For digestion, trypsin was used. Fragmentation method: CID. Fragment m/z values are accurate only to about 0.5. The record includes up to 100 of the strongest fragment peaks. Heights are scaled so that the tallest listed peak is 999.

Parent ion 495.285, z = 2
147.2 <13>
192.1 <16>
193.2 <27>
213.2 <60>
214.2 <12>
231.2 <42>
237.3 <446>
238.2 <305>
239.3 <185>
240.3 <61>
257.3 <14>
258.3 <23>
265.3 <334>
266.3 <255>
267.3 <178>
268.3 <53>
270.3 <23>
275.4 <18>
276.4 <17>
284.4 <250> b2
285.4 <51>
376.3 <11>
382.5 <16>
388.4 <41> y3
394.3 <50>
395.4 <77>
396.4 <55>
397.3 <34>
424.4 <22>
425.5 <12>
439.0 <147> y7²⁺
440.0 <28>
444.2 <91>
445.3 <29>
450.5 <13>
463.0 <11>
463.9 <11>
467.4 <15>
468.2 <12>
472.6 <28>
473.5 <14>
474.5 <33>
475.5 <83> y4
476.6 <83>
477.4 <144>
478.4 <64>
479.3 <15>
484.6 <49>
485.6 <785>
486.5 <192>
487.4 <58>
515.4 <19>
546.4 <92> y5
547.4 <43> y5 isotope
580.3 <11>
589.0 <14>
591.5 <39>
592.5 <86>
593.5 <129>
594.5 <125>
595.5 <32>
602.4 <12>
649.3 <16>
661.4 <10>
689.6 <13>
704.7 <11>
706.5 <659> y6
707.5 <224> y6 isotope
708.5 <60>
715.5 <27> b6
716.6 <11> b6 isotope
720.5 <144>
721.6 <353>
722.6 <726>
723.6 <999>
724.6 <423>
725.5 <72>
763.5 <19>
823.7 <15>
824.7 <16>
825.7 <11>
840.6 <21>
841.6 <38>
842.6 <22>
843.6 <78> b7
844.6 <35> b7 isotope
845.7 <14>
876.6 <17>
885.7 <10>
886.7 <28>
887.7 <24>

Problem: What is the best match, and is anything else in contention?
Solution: LR(me)C(cam)ASIQK (confidence 90%)

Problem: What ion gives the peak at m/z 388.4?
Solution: The ion y3 accounts for m/z 388.4: the last 3 residues (IQK), charge 1+.

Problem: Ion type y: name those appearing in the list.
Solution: y3, y4, y5, y6 and y7.